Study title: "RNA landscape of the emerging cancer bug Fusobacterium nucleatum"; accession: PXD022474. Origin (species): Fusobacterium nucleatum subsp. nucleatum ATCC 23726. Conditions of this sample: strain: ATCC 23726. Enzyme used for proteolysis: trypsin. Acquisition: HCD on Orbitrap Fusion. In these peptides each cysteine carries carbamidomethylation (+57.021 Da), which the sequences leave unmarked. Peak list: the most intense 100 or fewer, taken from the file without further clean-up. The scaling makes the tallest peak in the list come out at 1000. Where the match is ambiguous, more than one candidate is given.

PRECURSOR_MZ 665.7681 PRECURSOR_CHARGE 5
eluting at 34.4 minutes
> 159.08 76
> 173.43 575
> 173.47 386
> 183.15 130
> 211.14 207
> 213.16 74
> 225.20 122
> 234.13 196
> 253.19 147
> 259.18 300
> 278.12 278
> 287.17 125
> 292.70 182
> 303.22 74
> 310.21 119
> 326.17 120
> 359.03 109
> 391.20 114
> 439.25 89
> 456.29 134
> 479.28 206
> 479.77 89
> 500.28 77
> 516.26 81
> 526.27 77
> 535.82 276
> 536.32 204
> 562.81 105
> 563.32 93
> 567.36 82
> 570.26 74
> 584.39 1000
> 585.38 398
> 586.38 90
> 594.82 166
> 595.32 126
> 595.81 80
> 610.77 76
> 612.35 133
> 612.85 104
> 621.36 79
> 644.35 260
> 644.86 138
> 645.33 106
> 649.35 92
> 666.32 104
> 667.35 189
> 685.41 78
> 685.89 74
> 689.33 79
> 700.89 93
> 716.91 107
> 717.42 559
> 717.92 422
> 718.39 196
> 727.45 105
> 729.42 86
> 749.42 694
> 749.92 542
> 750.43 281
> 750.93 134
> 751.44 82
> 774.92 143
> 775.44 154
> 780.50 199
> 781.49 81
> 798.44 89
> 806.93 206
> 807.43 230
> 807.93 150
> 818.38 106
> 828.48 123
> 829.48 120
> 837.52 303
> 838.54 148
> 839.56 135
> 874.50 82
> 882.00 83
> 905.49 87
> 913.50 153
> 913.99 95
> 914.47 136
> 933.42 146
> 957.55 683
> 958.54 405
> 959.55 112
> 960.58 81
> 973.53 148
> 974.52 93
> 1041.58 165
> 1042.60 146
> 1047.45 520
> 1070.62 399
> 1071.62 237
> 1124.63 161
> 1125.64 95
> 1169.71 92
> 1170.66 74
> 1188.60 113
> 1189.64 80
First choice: YNLKPLVEIVATGTGGVDPLVM[+15.9949]GM[+15.9949]GPVPAIRK
Estimated confidence: 0.99
Modifications: oxidation on M22 and oxidation on M24; Monoisotopic mass: 3323.7985 Da; Source protein: Acetyl-CoA C-acetyltransferase (atoB, D5RE94); Measured neutral mass: 3323.804 Da; Stretches of unproven order: Y1-N2, K4-L6, A11-T14, G23-M24, P26-V27, P28-I30, R31-K32
Annotated peaks:
- y2, 303.22
- y5, 584.39
- y5²⁺, 292.70
- y7, 780.50
- y8, 837.52
- y10, 1041.58
- y11, 1188.60
- y11²⁺, 594.82
- y12²⁺, 644.35
- y13²⁺, 700.89
- y14²⁺, 749.42
- y15²⁺, 806.93
- y18²⁺, 913.50
- b2, 278.12
- b3, 391.20
- b6, 729.42
- b7, 828.48
- b8, 957.55
- b8²⁺, 479.28
- b9, 1070.62
- b9²⁺, 535.82
- b10, 1169.71
- b16²⁺, 807.43
- y5-NH3, 567.36
- y11-CH4SO, 1124.63
- y11-CH4SO²⁺, 562.81
- y14-CH4SO²⁺, 717.42
- b11-NH3²⁺, 612.35
- b16-H2O²⁺, 798.44
- b18-H2O²⁺, 905.49
- int TG, 159.08
- int PL-CO, 183.15
- int PL, 211.14
- int LV, 213.16
- int PLV, 310.21
- b9²⁺ 13C, 536.32
- y11-CH4SO²⁺ 13C, 563.32
- y11²⁺ 13C, 595.32
- b11-NH3²⁺ 13C, 612.85
- y14-CH4SO²⁺ 13C, 717.92
- y14²⁺ 13C, 749.92
- y14²⁺ 13C2, 750.43
- y14²⁺ 13C3, 750.93
- b16²⁺ 13C, 807.93
- b8 13C, 958.54
- b8 13C2, 959.55
- b9 13C, 1071.62
- y11-CH4SO 13C, 1125.64